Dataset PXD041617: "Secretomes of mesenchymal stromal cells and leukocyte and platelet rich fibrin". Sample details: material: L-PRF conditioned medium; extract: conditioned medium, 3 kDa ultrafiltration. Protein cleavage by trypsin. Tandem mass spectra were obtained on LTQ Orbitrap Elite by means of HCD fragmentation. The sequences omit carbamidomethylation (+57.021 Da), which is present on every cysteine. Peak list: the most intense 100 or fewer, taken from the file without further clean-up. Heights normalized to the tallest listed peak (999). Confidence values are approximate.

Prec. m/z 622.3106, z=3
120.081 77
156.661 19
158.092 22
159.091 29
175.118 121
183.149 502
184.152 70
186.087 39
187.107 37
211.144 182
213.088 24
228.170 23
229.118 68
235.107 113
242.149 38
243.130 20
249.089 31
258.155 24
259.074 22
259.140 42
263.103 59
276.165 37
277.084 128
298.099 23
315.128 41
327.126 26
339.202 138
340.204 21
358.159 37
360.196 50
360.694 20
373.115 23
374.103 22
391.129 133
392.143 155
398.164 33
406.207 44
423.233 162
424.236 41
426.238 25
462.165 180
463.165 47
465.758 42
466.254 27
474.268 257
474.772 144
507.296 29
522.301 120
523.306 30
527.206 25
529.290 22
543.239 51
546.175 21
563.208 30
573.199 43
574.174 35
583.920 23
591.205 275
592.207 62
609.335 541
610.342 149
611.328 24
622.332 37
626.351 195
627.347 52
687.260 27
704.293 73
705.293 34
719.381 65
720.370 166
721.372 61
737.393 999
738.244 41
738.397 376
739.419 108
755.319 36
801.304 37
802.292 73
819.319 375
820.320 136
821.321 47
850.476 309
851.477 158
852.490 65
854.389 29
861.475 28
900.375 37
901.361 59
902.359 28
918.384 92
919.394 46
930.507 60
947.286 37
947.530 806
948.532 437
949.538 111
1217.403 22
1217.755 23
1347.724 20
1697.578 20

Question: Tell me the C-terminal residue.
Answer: R, arginine.

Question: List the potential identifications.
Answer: M[+15.9949]ENAELDVPIQSVFTR, 99%

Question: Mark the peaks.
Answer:
y1 175.118
y2 276.165
y3 423.233
y4 522.301
y5 609.335
y6 737.393
y7 850.476
y8 947.530
y8^2 474.268
b2 277.084
b3 391.129
b4 462.165
b5 591.205
b6 704.293
b7 819.319
b8 918.384
y1-NH3 158.092
y2-H2O 258.155
y2-NH3 259.140
y3-NH3 406.207
y6-H2O 719.381
y6-NH3 720.370
y6-H2O^2 360.196
y8-NH3 930.507
y8-NH3^2 465.758
b2-CH4SO 213.088
b2-H2O 259.074
b3-H2O 373.115
b3-NH3 374.103
b4-CH4SO 398.164
b5-CH4SO 527.206
b5-H2O 573.199
b5-NH3 574.174
b6-NH3 687.260
b7-CH4SO 755.319
b7-H2O 801.304
b7-NH3 802.292
b8-CH4SO 854.389
b8-H2O 900.375
b8-NH3 901.361
a2 249.089
a5 563.208
internal-PI-CO 183.149
internal-NA 186.087
internal-SV 187.107
internal-PI 211.144
internal-LD 229.118
internal-IQ 242.149
internal-ENA 315.128
internal-PIQ 339.202
internal-ELD 358.159
Imm-F 120.081
internal-PI-CO+i 184.152
internal-PIQ+i 340.204
y6-H2O^2+i 360.694
y3+i 424.236
b4+i 463.165
y8^2+i 474.772
y4+i 523.306
b5+i 592.207
y5+i 610.342
b6+i 705.293
y6-NH3+i 721.372
y6+i 738.397
b7+i 820.320
b7+2i 821.321
y7+i 851.477
b8-NH3+i 902.359
b8+i 919.394
y8+i 948.532
y8+2i 949.538